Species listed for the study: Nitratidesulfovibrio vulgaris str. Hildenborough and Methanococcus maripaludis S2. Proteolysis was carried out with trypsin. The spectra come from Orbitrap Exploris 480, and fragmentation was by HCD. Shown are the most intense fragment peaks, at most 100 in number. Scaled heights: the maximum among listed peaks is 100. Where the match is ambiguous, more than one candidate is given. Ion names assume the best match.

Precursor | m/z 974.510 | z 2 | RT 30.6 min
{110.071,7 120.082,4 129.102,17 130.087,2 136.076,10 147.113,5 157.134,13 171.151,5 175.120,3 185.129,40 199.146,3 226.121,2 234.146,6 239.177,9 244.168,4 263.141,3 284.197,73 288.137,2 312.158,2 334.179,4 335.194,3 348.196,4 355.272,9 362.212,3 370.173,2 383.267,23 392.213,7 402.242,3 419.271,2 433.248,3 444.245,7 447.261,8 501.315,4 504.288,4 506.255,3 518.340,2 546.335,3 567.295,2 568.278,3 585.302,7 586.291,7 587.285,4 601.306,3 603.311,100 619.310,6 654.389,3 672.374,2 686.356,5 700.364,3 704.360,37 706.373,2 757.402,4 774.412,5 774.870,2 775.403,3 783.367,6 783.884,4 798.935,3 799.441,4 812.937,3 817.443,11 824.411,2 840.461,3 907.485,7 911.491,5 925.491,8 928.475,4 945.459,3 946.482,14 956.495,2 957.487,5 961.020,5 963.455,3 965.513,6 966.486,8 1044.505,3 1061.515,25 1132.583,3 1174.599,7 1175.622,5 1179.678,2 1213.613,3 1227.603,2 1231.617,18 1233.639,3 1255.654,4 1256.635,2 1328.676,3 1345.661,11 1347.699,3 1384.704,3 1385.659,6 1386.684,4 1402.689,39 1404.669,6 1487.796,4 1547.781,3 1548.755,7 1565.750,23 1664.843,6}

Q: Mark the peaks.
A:
m/z 147.11: y1+ +K
m/z 234.15: y2+ +S
m/z 335.19: y3+ +T
m/z 392.21: y4+ +G
m/z 506.26: y5+ +N
m/z 603.31: y6+ +P
m/z 704.36: y7+ +T
m/z 817.44: y8+ +L
m/z 946.48: y9+ +E
m/z 1061.52: y10+ +D
m/z 1174.60: y11+ +L
m/z 1231.62: y12+ +G
m/z 1345.66: y13+ +N
m/z 1402.69: y14+ +G
m/z 1565.75: y15+ +Y
m/z 185.13: b2+ +AL
m/z 284.20: b3+ +V
m/z 383.27: b4+ +V
m/z 546.34: b5+ +Y
m/z 774.41: b8+ +GNG
m/z 129.10: y1-H2O+
m/z 130.09: y1-NH3+
m/z 585.30: y6-H2O+
m/z 586.29: y6-NH3+
m/z 686.36: y7-H2O+
m/z 799.44: y8-H2O+
m/z 928.48: y9-H2O+
m/z 1213.61: y12-H2O+
m/z 1385.66: y14-NH3+
m/z 774.87: y15-NH3++
m/z 700.36: b7-NH3+
m/z 1328.68: b13-NH3+
m/z 157.13: a2+
m/z 355.27: a4+
m/z 965.51: precursor-H2O++
m/z 171.15: int. VV-CO
m/z 199.15: int. VV
m/z 263.14: int. VY
m/z 370.17: int. TPNG
m/z 136.08: imm Y

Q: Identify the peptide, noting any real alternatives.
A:
1. ALVVYGNGLDELTPNGTSK (0.99)

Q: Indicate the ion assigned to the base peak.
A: At m/z 603.311: y6+, corresponding to the last 6 residues (PNGTSK), charge 1+.